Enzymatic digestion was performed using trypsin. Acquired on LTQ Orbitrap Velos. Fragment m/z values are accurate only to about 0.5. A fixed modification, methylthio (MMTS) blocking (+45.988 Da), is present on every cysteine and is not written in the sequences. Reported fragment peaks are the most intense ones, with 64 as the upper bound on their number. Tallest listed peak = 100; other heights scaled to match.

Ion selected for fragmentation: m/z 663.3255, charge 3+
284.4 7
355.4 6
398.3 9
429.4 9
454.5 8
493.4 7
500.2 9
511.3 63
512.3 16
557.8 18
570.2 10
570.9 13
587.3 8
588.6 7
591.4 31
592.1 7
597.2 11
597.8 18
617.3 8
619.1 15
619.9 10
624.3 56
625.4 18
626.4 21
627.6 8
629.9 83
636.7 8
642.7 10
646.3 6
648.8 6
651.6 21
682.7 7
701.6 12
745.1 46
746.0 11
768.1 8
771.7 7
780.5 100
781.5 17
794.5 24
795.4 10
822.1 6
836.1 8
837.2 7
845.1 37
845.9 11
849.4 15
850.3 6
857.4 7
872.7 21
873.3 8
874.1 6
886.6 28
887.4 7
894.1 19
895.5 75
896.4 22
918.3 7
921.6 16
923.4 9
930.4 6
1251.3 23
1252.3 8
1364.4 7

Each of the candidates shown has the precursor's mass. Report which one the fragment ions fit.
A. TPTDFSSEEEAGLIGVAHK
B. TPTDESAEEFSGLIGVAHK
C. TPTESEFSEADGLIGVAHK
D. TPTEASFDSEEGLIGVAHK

Candidate D.

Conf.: 99%
Identified fragments: y3 355.4, y5 511.3, y6 624.3, y8 794.5, y9 923.4, y11^2+ 570.2, y13^2+ 701.6, y14^2+ 745.1, y15^2+ 780.5, y16^2+ 845.1, y17^2+ 895.5, y18^3+ 629.9, b5 500.2, b6 587.3, b8 849.4, b11^2+ 597.8, b12^2+ 626.4, b13^2+ 682.7, b15^2+ 768.1, b18^2+ 921.6, y16-H2O^2+ 836.1, y17-H2O^2+ 886.6, b9-H2O 918.3, b12-H2O^2+ 617.3, y5 isotope 512.3, y6 isotope 625.4, y8 isotope 795.4, b8 isotope 850.3